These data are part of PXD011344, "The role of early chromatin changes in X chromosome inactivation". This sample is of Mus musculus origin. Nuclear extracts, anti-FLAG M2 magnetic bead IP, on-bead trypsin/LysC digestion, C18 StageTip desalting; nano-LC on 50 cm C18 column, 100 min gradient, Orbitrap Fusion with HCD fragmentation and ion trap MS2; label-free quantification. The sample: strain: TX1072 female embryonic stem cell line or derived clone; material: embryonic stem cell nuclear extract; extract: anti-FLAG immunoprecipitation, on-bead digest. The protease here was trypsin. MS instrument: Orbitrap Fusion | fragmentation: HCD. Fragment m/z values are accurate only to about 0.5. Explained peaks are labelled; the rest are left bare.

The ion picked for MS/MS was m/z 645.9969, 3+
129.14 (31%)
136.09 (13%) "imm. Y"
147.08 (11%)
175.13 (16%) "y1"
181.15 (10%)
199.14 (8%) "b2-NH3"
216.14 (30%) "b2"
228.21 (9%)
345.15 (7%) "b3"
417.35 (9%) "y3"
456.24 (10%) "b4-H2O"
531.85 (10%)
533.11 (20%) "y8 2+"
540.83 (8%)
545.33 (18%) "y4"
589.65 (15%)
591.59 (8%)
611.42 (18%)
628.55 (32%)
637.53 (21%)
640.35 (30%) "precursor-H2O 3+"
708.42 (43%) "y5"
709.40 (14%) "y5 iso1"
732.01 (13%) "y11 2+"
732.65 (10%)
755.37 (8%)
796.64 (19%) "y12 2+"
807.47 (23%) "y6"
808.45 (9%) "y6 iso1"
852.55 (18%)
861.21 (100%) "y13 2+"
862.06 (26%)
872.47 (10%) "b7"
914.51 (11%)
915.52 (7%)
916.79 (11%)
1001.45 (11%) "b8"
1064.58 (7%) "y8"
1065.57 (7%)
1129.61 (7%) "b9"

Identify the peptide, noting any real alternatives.
SQEELREEKVYQLER, probability 99%

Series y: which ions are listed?
y1, y3, y4, y5, y6, y8, y11, y12 and y13.

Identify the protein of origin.
Afadin (Afdn, Q9QZQ1), residues 1275 to 1289.

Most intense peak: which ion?
What appears at m/z 861.21 is y13 2+, namely the last 13 residues (EELREEKVYQLER), charge 2+.